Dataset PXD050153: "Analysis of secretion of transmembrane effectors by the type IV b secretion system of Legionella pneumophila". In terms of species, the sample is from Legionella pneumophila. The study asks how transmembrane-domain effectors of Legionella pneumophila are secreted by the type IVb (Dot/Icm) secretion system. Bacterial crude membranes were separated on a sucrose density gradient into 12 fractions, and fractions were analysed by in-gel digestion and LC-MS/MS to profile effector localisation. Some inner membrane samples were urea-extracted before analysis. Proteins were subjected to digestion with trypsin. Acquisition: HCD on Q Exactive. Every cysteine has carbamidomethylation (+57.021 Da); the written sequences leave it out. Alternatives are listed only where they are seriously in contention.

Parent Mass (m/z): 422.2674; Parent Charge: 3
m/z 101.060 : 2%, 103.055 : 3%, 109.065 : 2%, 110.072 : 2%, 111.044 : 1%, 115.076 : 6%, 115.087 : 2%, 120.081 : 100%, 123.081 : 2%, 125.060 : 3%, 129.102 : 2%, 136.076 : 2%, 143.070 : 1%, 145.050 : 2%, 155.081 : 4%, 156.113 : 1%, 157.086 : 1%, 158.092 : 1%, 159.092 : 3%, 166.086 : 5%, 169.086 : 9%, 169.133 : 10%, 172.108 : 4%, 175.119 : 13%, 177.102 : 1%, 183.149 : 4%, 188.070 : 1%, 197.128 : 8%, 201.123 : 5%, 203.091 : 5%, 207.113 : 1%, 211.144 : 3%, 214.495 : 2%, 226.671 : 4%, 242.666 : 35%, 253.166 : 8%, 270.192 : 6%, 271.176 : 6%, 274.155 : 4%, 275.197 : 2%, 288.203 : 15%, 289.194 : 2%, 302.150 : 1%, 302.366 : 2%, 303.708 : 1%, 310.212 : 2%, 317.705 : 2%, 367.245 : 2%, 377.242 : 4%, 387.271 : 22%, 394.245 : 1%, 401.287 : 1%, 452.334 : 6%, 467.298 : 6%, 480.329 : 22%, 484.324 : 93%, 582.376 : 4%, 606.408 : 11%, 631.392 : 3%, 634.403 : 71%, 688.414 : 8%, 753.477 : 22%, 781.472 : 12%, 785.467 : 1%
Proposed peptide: IRPLPGFPVIR, secure, 99%
Molecular formula: C61H101N17O12 | Error: -0.9 ppm | Explained intensity: 84% | Bonds covered: 9 of 10 | Termini: one end was not made by the enzyme | Order not fixed by the main ion series: I1-R2
Interpreted peaks: 120.081 [Imm-F], 484.324 [y4], 634.403 [b6], 242.666 [y4++], 753.477 [a7], 387.271 [y3], 480.329 [b4], 288.203 [y2], 175.119 [y1], 781.472 [b7], 606.408 [a6], 169.133 [int. PV-CO], 197.128 [int. PV], 253.166 [b2-NH3], 688.414 [y6], 467.298 [y4-NH3], 270.192 [b2], 452.334 [a4], 271.176 [y2-NH3], 183.149 [int. PL-CO], 155.081 [int. PG], 211.144 [int. PL], 631.392 [y5], 317.705 [b6++], 289.194 [b5++], 310.212 [int. PVI], 367.245 [b3], 158.092 [y1-NH3], 302.150 [int. PGF], 785.467 [y7]